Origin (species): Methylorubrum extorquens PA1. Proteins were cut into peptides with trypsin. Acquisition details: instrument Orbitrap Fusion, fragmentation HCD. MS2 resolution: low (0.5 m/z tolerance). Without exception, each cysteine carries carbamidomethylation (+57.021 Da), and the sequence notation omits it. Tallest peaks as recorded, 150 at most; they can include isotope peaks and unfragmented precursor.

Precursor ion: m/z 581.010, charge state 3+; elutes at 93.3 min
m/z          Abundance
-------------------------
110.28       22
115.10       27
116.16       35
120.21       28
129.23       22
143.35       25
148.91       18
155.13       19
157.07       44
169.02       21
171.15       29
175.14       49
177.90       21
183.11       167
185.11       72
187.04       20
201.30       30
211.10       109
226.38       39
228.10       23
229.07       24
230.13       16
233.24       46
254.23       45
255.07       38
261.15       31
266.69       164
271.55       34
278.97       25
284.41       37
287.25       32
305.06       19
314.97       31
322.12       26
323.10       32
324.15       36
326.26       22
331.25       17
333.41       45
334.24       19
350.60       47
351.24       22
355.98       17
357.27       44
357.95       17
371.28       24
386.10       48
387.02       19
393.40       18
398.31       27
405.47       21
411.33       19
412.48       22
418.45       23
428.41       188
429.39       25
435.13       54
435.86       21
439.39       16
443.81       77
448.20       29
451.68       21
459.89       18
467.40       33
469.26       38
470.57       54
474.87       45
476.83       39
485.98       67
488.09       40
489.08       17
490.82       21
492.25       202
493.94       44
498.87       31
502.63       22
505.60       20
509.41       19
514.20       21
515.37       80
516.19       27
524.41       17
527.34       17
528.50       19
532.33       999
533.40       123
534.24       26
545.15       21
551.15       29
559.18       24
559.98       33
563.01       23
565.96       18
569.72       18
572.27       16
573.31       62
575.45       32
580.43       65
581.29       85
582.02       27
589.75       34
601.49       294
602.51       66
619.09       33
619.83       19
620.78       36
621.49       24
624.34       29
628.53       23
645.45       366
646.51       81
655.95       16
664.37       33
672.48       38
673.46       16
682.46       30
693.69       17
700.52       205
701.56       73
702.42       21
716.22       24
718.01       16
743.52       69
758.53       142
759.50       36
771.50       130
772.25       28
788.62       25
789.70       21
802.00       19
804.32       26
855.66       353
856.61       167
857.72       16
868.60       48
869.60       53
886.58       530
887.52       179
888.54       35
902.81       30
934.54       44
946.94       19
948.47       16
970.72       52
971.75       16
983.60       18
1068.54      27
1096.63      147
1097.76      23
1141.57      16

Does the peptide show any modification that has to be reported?
No, none to report.

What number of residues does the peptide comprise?
The peptide is 15 residues long.

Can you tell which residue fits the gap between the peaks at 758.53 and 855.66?
The interval measures 97.13 and matches proline (P), residue mass 97.05.

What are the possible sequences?
1. RPFSLVADPLLPLFR (99%)

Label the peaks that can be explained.
120.21 immonium F; 175.14 y1; 254.23 b2; 266.69 y4++; 428.41 y7++; 492.25 b9++; 515.37 y4-NH3; 516.19 y4-NH3 isotope; 532.33 y4; 533.40 y4 isotope; 601.49 b5; 602.51 b5 isotope; 645.45 y5; 646.51 y5 isotope; 682.46 b6-H2O; 700.52 b6; 701.56 b6 isotope; 758.53 y6; 759.50 y6 isotope; 771.50 b7; 855.66 y7; 856.61 y7 isotope; 886.58 b8; 887.52 b8 isotope; 983.60 b9; 1096.63 b10; 1097.76 b10 isotope